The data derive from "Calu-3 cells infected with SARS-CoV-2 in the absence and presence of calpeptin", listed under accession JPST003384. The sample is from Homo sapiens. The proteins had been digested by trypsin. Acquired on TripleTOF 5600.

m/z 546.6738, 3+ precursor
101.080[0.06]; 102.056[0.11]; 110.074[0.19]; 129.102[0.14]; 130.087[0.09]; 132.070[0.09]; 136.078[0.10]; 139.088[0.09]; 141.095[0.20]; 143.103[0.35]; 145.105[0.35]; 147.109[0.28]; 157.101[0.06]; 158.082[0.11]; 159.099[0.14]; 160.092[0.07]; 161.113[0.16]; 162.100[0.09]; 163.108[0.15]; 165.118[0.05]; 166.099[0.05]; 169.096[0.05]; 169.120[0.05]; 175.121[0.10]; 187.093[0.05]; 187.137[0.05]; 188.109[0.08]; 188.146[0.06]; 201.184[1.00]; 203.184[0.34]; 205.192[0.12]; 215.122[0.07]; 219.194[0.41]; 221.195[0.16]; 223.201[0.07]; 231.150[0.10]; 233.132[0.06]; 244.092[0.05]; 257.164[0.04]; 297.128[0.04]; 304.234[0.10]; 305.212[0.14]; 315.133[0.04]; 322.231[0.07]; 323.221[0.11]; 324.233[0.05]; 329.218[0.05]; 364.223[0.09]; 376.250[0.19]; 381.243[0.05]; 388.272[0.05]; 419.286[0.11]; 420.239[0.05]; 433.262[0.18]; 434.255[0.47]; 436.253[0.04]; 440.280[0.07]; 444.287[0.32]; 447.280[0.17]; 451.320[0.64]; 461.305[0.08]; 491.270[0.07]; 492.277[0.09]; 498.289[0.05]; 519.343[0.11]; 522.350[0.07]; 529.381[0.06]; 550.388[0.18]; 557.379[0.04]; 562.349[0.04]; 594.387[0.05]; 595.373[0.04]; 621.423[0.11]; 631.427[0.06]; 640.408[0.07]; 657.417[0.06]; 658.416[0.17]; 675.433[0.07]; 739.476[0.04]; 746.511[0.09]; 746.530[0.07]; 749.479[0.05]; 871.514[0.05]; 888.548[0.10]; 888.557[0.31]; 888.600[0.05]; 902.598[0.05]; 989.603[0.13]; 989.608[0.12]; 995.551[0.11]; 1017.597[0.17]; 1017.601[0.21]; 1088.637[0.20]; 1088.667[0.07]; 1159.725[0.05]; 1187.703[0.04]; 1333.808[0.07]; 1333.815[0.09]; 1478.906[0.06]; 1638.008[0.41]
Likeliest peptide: [+304.2054]-RLTVNEAVK[+304.2054]
Confidence: high
PTMs: an iTRAQ 8-plex tag on the N-terminus and an iTRAQ 8-plex tag on K9 | Molecular formula: C58[13C]14H128N20[15N]2O20 | Bonds covered: 4 of 8 | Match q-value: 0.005 | Protein match: Plectin (PLEC, Q15149) | Residues: 2884-2892 | Order not fixed by the main ion series: R1-N5
Explained peaks: 102.056 (Imm-E), 305.212 (intact tag), 329.218 (b3-H2O++), 451.320 (y1), 550.388 (y2), 621.423 (y3), 658.416 (b3-NH3), 888.557 (b5), 989.603 (a6), 1017.601 (b6), 1088.637 (b7), 1187.703 (b8), 1638.008 (precursor)